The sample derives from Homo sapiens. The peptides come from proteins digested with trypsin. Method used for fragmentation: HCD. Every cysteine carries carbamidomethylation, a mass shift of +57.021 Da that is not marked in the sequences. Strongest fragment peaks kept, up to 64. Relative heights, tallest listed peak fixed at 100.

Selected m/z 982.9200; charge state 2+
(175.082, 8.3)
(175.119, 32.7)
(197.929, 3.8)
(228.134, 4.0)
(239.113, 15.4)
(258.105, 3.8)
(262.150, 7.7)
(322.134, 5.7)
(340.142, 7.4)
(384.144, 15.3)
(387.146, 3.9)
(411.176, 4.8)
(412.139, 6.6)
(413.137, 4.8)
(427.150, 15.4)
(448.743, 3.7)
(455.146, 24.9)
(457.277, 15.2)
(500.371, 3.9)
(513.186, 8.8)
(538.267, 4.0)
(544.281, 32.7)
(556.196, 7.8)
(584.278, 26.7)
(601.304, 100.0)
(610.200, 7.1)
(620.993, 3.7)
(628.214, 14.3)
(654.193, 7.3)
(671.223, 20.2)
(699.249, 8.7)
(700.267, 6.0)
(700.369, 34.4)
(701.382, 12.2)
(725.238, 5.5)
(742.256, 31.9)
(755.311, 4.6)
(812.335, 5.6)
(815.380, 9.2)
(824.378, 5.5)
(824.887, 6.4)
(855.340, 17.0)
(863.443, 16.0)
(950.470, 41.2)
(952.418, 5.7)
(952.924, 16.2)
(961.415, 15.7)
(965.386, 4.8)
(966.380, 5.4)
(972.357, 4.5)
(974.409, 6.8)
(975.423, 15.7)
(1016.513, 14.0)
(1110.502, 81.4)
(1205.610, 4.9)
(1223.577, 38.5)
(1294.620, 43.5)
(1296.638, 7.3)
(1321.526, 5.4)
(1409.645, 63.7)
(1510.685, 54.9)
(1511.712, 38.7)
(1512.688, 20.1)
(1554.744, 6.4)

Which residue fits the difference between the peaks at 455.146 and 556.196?
The peaks are 101.050 apart, matching threonine (T) with residue mass 101.048.

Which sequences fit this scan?
[Carbamyl]-GGCHTDALCSYVGPGQSR
Est. probability: 0.99

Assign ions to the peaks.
[(175.119, "y1"), (239.113, "int HT"), (262.150, "y2"), (427.150, "a4"), (455.146, "b4"), (544.281, "y5"), (556.196, "b5"), (584.278, "y6-NH3"), (601.304, "y6"), (671.223, "b6"), (700.369, "y7"), (742.256, "b7"), (815.380, "y15-H2O++"), (824.378, "y15++"), (824.887, "y15++ isotope"), (855.340, "b8"), (863.443, "y8"), (950.470, "y9"), (974.409, "precursor-NH3++"), (1110.502, "y10"), (1223.577, "y11"), (1294.620, "y12"), (1409.645, "y13"), (1510.685, "y14")]